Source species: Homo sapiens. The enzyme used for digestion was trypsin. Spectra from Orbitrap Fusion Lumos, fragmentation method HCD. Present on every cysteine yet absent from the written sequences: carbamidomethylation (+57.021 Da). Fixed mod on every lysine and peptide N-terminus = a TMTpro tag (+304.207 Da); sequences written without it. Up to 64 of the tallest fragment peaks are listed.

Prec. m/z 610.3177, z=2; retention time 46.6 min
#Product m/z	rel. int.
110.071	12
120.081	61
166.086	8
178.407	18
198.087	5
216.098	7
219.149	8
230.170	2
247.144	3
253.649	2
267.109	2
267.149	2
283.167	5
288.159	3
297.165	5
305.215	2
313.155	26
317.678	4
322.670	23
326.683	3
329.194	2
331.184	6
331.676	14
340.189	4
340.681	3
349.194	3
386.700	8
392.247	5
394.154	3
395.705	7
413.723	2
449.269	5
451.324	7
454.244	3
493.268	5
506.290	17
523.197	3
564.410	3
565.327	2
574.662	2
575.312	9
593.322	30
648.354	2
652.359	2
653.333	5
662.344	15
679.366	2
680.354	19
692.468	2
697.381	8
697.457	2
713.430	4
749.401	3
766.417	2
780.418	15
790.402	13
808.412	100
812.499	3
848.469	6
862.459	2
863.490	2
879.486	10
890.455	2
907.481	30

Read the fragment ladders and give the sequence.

Neutral mass 1218.621 Da (precursor m/z 610.3177, 2+).

b series, read from the N-terminus, starting from a proton (1.007):
b1 392.247: +391.240 = S with the terminal +304.21
b2 449.269: +57.022 = G
b3 506.290: +57.021 = G
b4 593.322: +87.032 = S
b5 680.354: +87.032 = S
b6 808.412: +128.058 = Q
b7 907.481: +99.069 = V
Last b ion to whole peptide (MH+, less water): 294.14 = possibly F + F

Sequence with mass gaps: SGGSSQV[294.14].

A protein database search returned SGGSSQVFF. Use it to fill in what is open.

294.14 = FF (calculated 294.137)
The whole peptide comes to 1218.621 Da, against 1218.621 measured.

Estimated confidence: 99%
Matched peaks: 120.081 is imm. F, 166.086 is y1, 198.087 is int SQ-H2O, 216.098 is int SQ, 219.149 is int VF-CO, 247.144 is int VF, 305.215 is cleaved tag, 313.155 is y2, 392.247 is b1, 449.269 is b2, 506.290 is b3, 565.327 is a4, 575.312 is b4-H2O, 593.322 is b4, 652.359 is a5, 662.344 is b5-H2O, 680.354 is b5, 780.418 is a6, 790.402 is b6-H2O, 808.412 is b6, 879.486 is a7, 890.455 is b7-NH3, 907.481 is b7